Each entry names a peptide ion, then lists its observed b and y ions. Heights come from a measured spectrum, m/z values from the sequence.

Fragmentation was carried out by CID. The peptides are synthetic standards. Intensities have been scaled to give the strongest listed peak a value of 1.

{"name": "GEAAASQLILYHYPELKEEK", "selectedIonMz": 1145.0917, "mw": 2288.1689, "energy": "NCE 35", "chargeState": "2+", "m_z": [400.1827, 405.1980, 487.2147, 533.2930, 615.2733, 627.8275, 646.3770, 668.3326, 709.3591, 724.8746, 728.3574, 757.8856, 775.4196, 822.4069, 837.9587, 841.4414, 872.4724, 878.9489, 901.9880, 942.9963, 945.5040, 954.5255, 981.0226, 1007.5176, 1016.5411, 1035.5356, 1052.0597, 1072.0389, 1116.5809, 1117.5887, 1172.5946, 1254.6477, 1335.6580, 1417.7111, 1448.7421, 1514.7638, 1561.8260, 1643.8064, 1674.9102, 1756.8905, 1802.9688, 1884.9855, 1890.0007], "int": [0.03, 0.08, 0.04, 0.10, 0.05, 0.02, 0.17, 0.01, 0.01, 0.02, 0.15, 0.03, 0.14, 0.02, 0.04, 0.21, 1.00, 0.08, 0.14, 0.06, 0.18, 0.14, 0.09, 0.49, 0.09, 0.75, 0.46, 0.33, 0.05, 0.21, 0.77, 0.48, 0.82, 0.72, 0.73, 0.02, 0.39, 0.17, 0.18, 0.13, 0.04, 0.09, 0.04], "ion": ["b5", "y3", "b6", "y4", "b7", "b12^2+", "y5", "y10^2+", "b13^2+", "y11^2+", "b8", "b14^2+", "y6", "b15^2+", "y13^2+", "b9", "y7", "b16^2+", "y14^2+", "b17^2+", "y15^2+", "b10", "y16^2+", "b18^2+", "y17^2+", "y8", "y18^2+", "b19^2+", "y19^2+", "b11", "y9", "b12", "y10", "b13", "y11", "b14", "y12", "b15", "y13", "b16", "y14", "b17", "y15"]}

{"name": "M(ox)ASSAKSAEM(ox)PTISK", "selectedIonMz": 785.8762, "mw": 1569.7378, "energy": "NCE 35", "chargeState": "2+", "m_z": [234.1448, 306.1118, 347.2289, 375.6762, 393.1439, 446.7259, 448.2766, 464.1810, 513.7151, 545.3293, 554.2894, 589.8079, 592.2759, 612.7654, 633.3239, 669.3074, 676.8400, 679.3079, 692.3647, 712.8234, 750.3451, 821.4073, 879.3876, 892.4445, 979.4765, 1026.4231, 1107.5714, 1178.6085, 1224.5236, 1265.6406, 1337.6075, 1352.6726, 1424.6396], "int": [0.15, 0.09, 0.12, 0.06, 0.03, 0.15, 0.06, 0.15, 0.06, 0.71, 0.06, 0.06, 0.15, 0.09, 0.09, 0.06, 0.38, 0.15, 0.53, 0.24, 0.12, 0.18, 0.41, 0.26, 1.00, 0.44, 0.44, 0.15, 0.09, 0.12, 0.26, 0.09, 0.06], "ion": ["y2", "b3", "y3", "b8^2+", "b4", "y8^2+", "y4", "b5", "b10^2+", "y5", "y10^2+", "y11^2+", "b6", "b12^2+", "y12^2+", "b13^2+", "y13^2+", "b7", "y6", "b14^2+", "b8", "y7", "b9", "y8", "y9", "b10", "y10", "y11", "b12", "y12", "b13", "y13", "b14"]}

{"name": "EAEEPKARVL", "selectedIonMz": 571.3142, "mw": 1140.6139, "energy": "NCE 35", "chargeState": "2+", "m_z": [201.0870, 231.1703, 293.7054, 330.1296, 342.2318, 387.2714, 406.7531, 456.2327, 458.3085, 459.1722, 471.2744, 505.7669, 506.7929, 556.2249, 586.4035, 683.4563, 684.3199, 755.3570, 812.4988, 941.5414], "int": [0.03, 0.01, 0.02, 0.13, 0.30, 0.08, 0.04, 0.11, 0.18, 0.10, 0.08, 0.16, 0.32, 0.03, 0.06, 1.00, 0.28, 0.03, 0.13, 0.06], "ion": ["b2", "y2", "y5^2+", "b3", "y6^2+", "y3", "y7^2+", "b8^2+", "y4", "b4", "y8^2+", "b9^2+", "y9^2+", "b5", "y5", "y6", "b6", "b7", "y7", "y8"]}

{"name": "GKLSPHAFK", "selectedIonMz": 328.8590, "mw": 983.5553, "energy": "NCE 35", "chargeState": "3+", "m_z": [147.1128, 147.5943, 186.1237, 242.1499, 251.6423, 294.1812, 299.2078, 300.1686, 310.6794, 343.6847, 346.1979, 365.2183, 386.2398, 400.2267, 419.7321, 464.2742, 483.2926, 502.2773, 599.3300, 620.3515, 686.3621], "int": [0.06, 0.02, 0.27, 0.03, 0.17, 0.07, 0.09, 0.50, 0.47, 0.15, 0.12, 0.30, 0.13, 1.00, 0.24, 0.02, 0.25, 0.07, 0.48, 0.02, 0.03], "ion": ["y1", "y2^2+", "b2", "b5^2+", "y4^2+", "y2", "b3", "y5^2+", "b6^2+", "y6^2+", "b7^2+", "y3", "b4", "y7^2+", "b8^2+", "y8^2+", "b5", "y4", "y5", "b6", "y6"]}

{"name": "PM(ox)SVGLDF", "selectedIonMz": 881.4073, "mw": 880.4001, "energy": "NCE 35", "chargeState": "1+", "m_z": [332.1275, 394.1973, 431.1959, 451.2187, 550.2871, 601.3014, 637.3192, 716.3284, 784.3546], "int": [0.10, 0.01, 0.15, 0.02, 0.04, 0.25, 0.14, 1.00, 0.03], "ion": ["b3", "y3", "b4", "y4", "y5", "b6", "y6", "b7", "y7"]}

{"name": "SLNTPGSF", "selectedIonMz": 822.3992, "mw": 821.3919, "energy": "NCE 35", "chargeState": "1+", "m_z": [253.1183, 407.1925, 416.2140, 508.2402, 513.2667, 570.2882, 622.2831, 657.3203], "int": [0.02, 1.00, 0.07, 0.14, 0.01, 0.01, 0.09, 0.16], "ion": ["y2", "y4", "b4", "y5", "b5", "b6", "y6", "b7"]}

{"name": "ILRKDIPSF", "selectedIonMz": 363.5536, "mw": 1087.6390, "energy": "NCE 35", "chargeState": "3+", "m_z": [166.0863, 227.1754, 253.1183, 313.7029, 350.1711, 370.2449, 418.7713, 431.7427, 462.2873, 463.2551, 488.2847], "int": [0.25, 0.01, 0.03, 0.02, 0.03, 0.03, 0.10, 0.02, 1.00, 0.40, 0.07], "ion": ["y1", "b2", "y2", "b5^2+", "y3", "b6^2+", "b7^2+", "y7^2+", "b8^2+", "y4", "y8^2+"]}